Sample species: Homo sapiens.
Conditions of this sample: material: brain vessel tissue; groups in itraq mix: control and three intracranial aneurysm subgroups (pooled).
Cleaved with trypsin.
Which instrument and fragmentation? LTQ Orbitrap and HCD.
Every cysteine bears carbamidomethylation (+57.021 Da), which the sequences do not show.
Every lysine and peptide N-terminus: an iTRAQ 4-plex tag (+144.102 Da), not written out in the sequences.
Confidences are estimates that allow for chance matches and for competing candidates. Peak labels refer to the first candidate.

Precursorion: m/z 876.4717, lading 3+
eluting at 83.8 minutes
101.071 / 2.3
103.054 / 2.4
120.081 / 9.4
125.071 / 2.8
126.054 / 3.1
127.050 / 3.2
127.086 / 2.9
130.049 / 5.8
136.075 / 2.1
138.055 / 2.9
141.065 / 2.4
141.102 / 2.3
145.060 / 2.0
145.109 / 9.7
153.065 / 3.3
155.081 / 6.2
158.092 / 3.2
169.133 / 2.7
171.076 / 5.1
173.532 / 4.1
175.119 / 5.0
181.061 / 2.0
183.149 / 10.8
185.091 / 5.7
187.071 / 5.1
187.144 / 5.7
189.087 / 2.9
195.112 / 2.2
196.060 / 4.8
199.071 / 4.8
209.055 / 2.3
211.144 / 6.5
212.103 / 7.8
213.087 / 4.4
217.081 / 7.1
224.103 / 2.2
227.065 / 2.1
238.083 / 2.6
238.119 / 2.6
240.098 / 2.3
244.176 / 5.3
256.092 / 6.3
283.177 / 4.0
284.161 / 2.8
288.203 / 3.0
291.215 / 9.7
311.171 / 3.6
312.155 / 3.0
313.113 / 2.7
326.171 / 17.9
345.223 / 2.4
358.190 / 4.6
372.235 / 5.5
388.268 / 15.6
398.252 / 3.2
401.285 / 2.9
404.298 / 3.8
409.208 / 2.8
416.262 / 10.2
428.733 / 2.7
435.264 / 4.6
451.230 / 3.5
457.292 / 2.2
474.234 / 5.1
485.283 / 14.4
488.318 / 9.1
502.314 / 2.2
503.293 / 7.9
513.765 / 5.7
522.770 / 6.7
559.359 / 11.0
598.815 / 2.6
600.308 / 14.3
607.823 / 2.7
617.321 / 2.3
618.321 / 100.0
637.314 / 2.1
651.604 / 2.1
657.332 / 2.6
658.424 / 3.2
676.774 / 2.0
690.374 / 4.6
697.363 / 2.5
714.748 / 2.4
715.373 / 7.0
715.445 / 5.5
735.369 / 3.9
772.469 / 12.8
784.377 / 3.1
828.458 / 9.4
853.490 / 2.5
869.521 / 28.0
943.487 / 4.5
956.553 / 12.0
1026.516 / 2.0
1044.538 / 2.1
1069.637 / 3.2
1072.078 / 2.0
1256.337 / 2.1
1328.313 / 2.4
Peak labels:
618.321 b(5)
869.521 y(9)
326.171 internal DPL
388.268 a(3)
485.283 b(4)-H2O
600.308 b(5)-H2O
772.469 y(8)
956.553 y(10)
559.359 y(5)
183.149 internal PL-CO
416.262 b(3)
145.109 cleaved tag
828.458 b(7)
488.318 y(4)
503.293 b(4)
212.103 internal PGG
217.081 internal DT
715.373 b(6)
211.144 internal PL
155.081 internal PG
185.091 internal SP
715.445 y(7)
244.176 b(1)
187.071 internal EG
175.119 y(1)
199.071 internal DT-H2O
435.264 y(9)++
943.487 b(8)
213.087 internal DP
311.171 internal PGGV
398.252 b(3)-H2O
127.050 internal GS-H2O
158.092 y(1)-NH3
658.424 y(6)
1069.637 y(11)
288.203 y(2)
127.086 internal PG-CO
401.285 y(3)
189.087 internal DT-CO
697.363 b(6)-H2O
345.223 b(2)
1044.538 b(9)
1026.516 b(9)-H2O
145.060 internal GS
Peptide call: VTASDPLDTLGSEGALSPGGVASLLR - high, 99%
Modifications: only the fixed ones; Formula: C110[13C]3H191N30[15N]O40; Precursor error: -0.1 ppm; Share of listed intensity explained: 68%; Bond coverage: 20 of 25; Measured neutral mass: 2626.393 Da; Residues whose order the peaks leave open: L10-A15